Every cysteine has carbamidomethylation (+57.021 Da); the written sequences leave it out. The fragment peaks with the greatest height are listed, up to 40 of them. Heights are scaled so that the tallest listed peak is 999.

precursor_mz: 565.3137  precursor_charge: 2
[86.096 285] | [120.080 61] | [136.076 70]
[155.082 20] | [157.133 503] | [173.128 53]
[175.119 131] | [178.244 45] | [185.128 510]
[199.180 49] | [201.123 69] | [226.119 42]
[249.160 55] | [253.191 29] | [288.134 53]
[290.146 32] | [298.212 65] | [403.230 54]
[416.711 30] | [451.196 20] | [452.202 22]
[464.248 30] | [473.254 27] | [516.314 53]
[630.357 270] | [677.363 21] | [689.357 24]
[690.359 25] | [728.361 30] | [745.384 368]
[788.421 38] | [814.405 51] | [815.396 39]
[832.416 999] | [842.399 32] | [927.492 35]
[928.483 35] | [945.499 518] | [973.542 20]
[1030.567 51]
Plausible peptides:
- ALLSDNLLDR | high, 99%
Modified residues: none | Elemental formula: C48H84N14O17 | Calculated mass: 1128.6139 Da | Precursor error: -0.9 ppm | Share of listed intensity explained: 85% | Measured neutral mass: 1128.613 Da
What each peak is: {"832.416": "y7", "945.499": "y8", "185.128": "b2", "157.133": "a2", "745.384": "y6", "86.096": "immonium L/I", "630.357": "y5", "175.119": "y1", "201.123": "LS internal", "298.212": "b3", "403.230": "y3", "173.128": "LS-28 internal", "516.314": "y4", "814.405": "y7-18", "815.396": "y7-17", "927.492": "y8-18", "290.146": "y2", "464.248": "y8-18^2", "416.711": "y7^2", "728.361": "y6-17", "473.254": "y8^2"}

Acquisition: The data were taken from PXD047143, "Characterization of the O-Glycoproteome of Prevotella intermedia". The analysed material came from Prevotella intermedia ATCC 25611 = DSM 20706. Sample conditions: strain: ATCC 25611. Peptides were generated by digestion with trypsin. Instrument of acquisition: Orbitrap Fusion Lumos.